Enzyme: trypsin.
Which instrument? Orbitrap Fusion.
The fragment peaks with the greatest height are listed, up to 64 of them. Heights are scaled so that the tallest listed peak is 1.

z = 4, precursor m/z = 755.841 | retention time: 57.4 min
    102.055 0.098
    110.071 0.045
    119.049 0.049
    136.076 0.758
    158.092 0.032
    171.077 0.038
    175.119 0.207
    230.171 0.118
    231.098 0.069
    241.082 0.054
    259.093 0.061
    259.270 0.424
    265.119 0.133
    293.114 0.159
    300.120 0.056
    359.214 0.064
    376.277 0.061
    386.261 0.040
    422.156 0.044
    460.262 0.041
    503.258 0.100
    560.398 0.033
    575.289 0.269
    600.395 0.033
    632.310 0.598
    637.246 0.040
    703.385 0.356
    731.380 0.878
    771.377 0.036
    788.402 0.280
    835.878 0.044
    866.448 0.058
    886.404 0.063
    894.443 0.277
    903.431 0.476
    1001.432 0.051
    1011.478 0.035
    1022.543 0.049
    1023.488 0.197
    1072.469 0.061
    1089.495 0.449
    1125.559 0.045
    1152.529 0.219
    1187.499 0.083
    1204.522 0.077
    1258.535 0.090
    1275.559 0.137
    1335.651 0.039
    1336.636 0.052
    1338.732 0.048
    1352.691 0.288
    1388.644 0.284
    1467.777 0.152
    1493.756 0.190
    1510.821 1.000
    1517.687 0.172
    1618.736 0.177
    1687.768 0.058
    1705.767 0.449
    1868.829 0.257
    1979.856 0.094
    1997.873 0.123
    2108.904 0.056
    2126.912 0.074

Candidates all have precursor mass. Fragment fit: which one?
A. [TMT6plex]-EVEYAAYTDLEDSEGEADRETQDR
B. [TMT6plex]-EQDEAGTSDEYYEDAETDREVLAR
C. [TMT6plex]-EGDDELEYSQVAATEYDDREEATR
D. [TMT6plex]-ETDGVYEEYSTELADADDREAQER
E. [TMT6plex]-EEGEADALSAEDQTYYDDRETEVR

D, which is [TMT6plex]-ETDGVYEEYSTELADADDREAQER. The b and y ions that match come to 2 for A, 2 for B, 2 for C, 22 for D and 2 for E.

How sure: probable, 95%
Close rivals: [TMT6plex]-ETDGVYEEYSTELADADDERAQER (unlikely, 5%)
Annotation (first sequence): 175.119 (y1), 503.258 (y4), 788.402 (y6), 903.431 (y7), 1089.495 (y9), 1204.522 (y10), 1275.559 (y11), 1388.644 (y12), 1517.687 (y13), 1618.736 (y14), 1705.767 (y15), 1868.829 (y16), 1997.873 (y17), 2126.912 (y18), 359.214 (b1), 460.262 (b2), 575.289 (b3), 632.310 (b4), 731.380 (b5), 894.443 (b6), 1023.488 (b7), 1152.529 (b8), 158.092 (y1-NH3), 771.377 (y6-NH3), 886.404 (y7-NH3), 1001.432 (y8-NH3), 1072.469 (y9-NH3), 1187.499 (y10-NH3), 1258.535 (y11-NH3), 1687.768 (y15-H2O), 1979.856 (y17-H2O), 2108.904 (y18-H2O), 703.385 (a5), 866.448 (a6), 231.098 (TE internal), 241.082 (EE-H2O internal), 259.093 (EE internal), 265.119 (YE-CO internal), 293.114 (YE internal), 422.156 (YEE internal), 102.055 (immonium E), 136.076 (immonium Y), 230.171 (cleaved tag)